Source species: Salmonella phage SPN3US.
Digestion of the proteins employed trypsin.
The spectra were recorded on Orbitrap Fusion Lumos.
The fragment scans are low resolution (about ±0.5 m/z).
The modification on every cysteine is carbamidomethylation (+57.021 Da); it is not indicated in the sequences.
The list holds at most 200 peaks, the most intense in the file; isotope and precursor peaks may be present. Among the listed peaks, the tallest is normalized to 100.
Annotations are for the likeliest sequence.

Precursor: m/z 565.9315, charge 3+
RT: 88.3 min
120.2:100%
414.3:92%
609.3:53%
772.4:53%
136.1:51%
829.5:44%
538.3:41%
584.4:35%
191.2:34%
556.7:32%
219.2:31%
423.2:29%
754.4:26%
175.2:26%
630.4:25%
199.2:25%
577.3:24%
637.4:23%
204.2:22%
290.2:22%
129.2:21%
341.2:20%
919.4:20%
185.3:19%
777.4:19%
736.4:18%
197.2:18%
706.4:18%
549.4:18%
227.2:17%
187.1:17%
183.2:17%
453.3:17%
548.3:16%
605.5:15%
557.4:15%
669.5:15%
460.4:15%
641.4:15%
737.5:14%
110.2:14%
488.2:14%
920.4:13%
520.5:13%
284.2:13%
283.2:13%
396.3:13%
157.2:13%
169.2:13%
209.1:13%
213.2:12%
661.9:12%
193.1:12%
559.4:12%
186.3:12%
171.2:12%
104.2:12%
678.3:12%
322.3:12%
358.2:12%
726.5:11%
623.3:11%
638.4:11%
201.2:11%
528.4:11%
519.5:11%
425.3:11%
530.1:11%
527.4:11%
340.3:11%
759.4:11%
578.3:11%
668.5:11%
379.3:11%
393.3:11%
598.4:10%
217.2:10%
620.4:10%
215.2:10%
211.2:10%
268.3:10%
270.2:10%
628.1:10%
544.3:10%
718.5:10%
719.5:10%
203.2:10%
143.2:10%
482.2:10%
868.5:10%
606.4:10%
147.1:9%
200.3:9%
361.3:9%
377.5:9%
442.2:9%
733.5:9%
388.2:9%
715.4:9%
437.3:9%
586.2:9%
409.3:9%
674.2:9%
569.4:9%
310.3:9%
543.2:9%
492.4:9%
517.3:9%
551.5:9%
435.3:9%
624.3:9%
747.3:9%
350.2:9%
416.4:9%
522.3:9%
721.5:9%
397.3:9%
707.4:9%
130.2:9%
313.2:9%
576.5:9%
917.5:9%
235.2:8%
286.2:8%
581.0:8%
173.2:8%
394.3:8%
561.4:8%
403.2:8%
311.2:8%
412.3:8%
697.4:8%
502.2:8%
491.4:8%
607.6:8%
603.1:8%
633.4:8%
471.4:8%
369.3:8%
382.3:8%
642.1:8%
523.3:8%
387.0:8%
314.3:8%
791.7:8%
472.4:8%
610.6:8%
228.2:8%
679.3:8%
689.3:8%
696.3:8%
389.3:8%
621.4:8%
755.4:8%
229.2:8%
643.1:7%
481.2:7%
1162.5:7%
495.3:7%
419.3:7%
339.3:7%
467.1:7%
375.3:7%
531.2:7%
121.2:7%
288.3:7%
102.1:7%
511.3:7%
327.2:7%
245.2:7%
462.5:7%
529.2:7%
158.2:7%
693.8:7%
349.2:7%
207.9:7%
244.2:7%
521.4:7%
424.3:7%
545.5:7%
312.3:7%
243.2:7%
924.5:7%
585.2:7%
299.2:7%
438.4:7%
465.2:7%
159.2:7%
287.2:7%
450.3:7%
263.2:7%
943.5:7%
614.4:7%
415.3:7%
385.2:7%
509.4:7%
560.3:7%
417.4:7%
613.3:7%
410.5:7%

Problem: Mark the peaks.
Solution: 175.2 y1; 322.3 y2; 423.2 y3; 538.3 y4; 609.3 y5; 772.4 y6; 919.4 y7; 460.4 y7²⁺; 1162.5 y10; 630.4 y11²⁺; 219.2 b2; 290.2 b3; 437.3 b4; 706.4 b7; 777.4 b8; 924.5 b9; 544.3 b10²⁺; 637.4 b12²⁺; 157.2 y1-H2O; 754.4 y6-H2O; 191.2 a2; 120.2 imm. F; 136.1 imm. Y; 424.3 y3+i; 707.4 b7+i; 920.4 y7+i

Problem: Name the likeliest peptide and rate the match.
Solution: AFAFPDGAFYADTFR (99%)

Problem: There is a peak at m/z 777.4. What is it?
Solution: Peak m/z 777.4 -> b8: the first 8 residues (AFAFPDGA), charge 1+.

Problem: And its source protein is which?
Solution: Putative virion structural protein 20 (SPN3US_0167, G5DER0), residues 35 to 49.

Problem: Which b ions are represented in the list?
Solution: b2, b3, b4, b7, b8, b9, b10 and b12.

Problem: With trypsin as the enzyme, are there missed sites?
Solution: None.